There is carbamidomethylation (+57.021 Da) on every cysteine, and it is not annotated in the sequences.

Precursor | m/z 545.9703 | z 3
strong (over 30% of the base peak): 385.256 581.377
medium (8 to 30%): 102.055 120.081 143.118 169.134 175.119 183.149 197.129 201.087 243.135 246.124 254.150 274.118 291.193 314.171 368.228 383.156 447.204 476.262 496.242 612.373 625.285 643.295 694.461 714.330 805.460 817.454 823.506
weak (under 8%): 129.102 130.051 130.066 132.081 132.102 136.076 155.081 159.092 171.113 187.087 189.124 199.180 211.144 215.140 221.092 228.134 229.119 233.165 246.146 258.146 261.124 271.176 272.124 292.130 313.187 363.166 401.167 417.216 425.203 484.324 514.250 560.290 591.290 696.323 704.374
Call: EAAELEAVELPVPIR, probability 0.99
Modifications: none
Elemental formula: C73H122N18O24
Precursor mass error: +0.7 ppm
Cleavages seen: 12 of 14
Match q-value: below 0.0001
Source protein: Band 3 anion transport protein (SLC4A1, P02730)
Residues: 249-263
Measured neutral mass: 1634.889 Da
Peptide ends: one end was not made by the enzyme
Interpreted peaks: y1 +R 175.119 | y3 +PI 385.256 | y4 +V 484.324 | y5 +P 581.377 | y5(2+) 291.193 | y6 +L 694.461 | y7 +E 823.506 | b2 +EA 201.087 | b3 +A 272.124 | b4 +E 401.167 | b5 +L 514.250 | b6 +E 643.295 | b7 +A 714.330 | y2-NH3 271.176 | y3-NH3 368.228 | b4-H2O 383.156 | b5-H2O 496.242 | b6-H2O 625.285 | b7-H2O 696.323 | a1 102.055 | int AV-CO 143.118 | int PV-CO 169.134 | int AV 171.113 | int LP-CO 183.149 | int PV 197.129 | int LP 211.144 | int EL-CO 215.140 | int VE 229.119 | int EL 243.135 | int AEL 314.171

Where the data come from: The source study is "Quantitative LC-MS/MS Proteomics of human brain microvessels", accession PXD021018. organism=Homo sapiens. Sample details: material: brain microvessels; extract: tryptic peptides (FASP). enzyme=trypsin. Setup: Q Exactive HF, HCD.